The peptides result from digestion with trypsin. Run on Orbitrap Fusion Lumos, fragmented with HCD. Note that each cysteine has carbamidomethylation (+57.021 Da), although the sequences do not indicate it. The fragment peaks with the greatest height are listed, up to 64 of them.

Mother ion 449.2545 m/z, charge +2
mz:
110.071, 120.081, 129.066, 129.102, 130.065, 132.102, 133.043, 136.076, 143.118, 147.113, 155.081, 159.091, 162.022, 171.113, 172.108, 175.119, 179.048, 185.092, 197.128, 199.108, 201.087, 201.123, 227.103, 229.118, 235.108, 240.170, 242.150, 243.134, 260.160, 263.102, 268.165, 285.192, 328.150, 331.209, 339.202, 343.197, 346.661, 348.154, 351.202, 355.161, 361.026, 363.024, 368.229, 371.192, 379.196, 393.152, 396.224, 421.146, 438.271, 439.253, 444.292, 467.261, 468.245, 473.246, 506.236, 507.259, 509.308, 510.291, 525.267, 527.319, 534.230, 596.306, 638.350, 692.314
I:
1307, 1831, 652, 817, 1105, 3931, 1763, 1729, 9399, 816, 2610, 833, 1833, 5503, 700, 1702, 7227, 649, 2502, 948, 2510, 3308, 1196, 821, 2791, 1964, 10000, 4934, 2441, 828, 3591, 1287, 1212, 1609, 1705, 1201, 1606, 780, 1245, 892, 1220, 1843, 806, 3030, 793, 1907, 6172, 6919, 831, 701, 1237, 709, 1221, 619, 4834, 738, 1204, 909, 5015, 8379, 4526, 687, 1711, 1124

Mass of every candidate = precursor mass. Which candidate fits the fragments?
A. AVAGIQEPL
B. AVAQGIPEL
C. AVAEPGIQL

AVAEPGIQL, listed as C. b and y ions that find a matching peak: 3 for A, 3 for B and 9 for C.

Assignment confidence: confident
Annotated peaks: y1 at 132.10; y2 at 260.16; y5 at 527.32; b2 at 171.11; b3 at 242.15; b4 at 371.19; b5 at 468.25; b6 at 525.27; b7 at 638.35; y2-NH3 at 243.13; y5-NH3 at 510.29; b6-H2O at 507.26; a2 at 143.12; a4 at 343.20; internal PGI at 268.17; internal AEPG at 355.16; internal PGIQ at 396.22